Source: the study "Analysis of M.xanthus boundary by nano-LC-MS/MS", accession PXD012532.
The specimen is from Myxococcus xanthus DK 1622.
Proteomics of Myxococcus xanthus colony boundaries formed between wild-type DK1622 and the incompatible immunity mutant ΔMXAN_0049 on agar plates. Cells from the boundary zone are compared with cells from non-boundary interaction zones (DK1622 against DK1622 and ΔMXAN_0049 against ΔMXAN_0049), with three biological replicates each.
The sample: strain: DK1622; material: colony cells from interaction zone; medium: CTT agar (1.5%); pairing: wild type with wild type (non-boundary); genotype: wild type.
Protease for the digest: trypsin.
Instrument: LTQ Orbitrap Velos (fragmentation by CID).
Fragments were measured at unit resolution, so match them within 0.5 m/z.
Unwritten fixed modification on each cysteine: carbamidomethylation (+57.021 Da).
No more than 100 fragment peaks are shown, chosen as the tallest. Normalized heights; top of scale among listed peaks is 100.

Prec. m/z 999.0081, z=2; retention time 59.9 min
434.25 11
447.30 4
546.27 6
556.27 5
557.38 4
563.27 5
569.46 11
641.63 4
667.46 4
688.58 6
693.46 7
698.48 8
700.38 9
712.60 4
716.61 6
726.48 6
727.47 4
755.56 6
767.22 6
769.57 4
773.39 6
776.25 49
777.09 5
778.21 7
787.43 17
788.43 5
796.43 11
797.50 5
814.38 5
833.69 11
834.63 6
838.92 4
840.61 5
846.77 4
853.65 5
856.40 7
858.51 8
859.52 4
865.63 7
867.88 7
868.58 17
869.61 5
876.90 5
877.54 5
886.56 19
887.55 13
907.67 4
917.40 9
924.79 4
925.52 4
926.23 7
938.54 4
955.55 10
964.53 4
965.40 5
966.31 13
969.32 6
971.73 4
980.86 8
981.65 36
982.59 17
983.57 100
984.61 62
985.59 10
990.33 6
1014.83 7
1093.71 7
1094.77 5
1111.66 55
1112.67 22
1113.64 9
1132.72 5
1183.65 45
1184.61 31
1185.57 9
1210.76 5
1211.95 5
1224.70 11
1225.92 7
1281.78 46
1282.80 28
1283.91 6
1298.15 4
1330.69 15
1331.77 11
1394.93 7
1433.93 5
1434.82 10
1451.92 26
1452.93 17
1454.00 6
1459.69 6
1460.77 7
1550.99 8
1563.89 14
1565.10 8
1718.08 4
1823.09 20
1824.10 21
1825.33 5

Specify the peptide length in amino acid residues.
Length: 19 residues.

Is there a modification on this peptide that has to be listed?
No, there is none to report.

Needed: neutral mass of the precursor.
Taking the proton mass 1.00728 off the m/z and then multiplying by 2 gives 1996.002 Da.

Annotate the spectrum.
983.57 [y9], 984.61 [y9 iso1], 1111.66 [y10], 776.25 [y15++], 1281.78 [y12], 1282.80 [y12 iso1], 1451.92 [y14], 1112.67 [y10 iso1], 1824.10 [b18 iso1], 1823.09 [b18], 886.56 [b9 or y8], 1452.93 [y14 iso1], 787.43 [y7], 1563.89 [b15], 1224.70 [y11], 434.25 [y4], 833.69 [y16++], 1434.82 [b14], 700.38 [y6], 1550.99 [y15], 698.48 [b7-H2O], 1394.93 [y13], 773.39 [b8], 755.56 [b8-H2O], 726.48 [y14++], 788.43 [y7 iso1], 563.27 [y5], 1433.93 [y14-H2O], 1210.76 [b12], 447.30 [b4]

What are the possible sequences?
FPSDVGLGIKPVSHEGSDR (0.99)